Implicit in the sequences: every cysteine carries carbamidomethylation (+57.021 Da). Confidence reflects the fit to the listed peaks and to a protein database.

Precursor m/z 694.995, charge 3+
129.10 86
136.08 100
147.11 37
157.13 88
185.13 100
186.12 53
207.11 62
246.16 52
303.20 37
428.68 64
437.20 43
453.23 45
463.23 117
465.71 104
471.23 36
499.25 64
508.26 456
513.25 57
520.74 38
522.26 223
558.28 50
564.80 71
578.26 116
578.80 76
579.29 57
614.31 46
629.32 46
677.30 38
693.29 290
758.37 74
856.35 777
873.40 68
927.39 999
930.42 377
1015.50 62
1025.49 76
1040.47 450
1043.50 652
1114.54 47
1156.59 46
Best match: GKDKEAEDGIIAYDDCGVK (very high)
Formula: C87H139N23O34S | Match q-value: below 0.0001 | Source protein: Cold shock domain-containing protein E1 (Csde1, Q91W50) | Residues: 449-467 | Species: Mus musculus | Residues the ladder does not order: G1-K2, D3-E5, G17-V18
Peak assignments:
129.10 86 y1-H2O
136.08 100 Y immonium
147.11 37 y1
157.13 88 int(IA-CO)
185.13 100 int(IA)
186.12 53 b2
207.11 62 n/a
246.16 52 n/a
303.20 37 y3
428.68 64 y7 2+
437.20 43 b8 2+
453.23 45 n/a
463.23 117 y4
465.71 104 b9 2+
471.23 36 n/a
499.25 64 n/a
508.26 456 n/a
513.25 57 b10-H2O 2+
520.74 38 y9 2+
522.26 223 b10 2+
558.28 50 b5
564.80 71 n/a
578.26 116 y5
578.80 76 b11 2+
579.29 57 n/a
614.31 46 b12 2+
629.32 46 b6
677.30 38 n/a
693.29 290 y6
758.37 74 b7
856.35 777 y7
873.40 68 b8
927.39 999 y8
930.42 377 b9
1015.50 62 a10
1025.49 76 b10-H2O
1040.47 450 y9
1043.50 652 b10
1114.54 47 n/a
1156.59 46 b11

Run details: Source organism: Mus musculus. Sample conditions: material: primary myoblasts; genotype: floxed control (Tnf flox); time: 2 days differentiation; extract: nuclear protein fraction. Proteins were cut into peptides with trypsin. Acquisition: HCD on Orbitrap Exploris 480.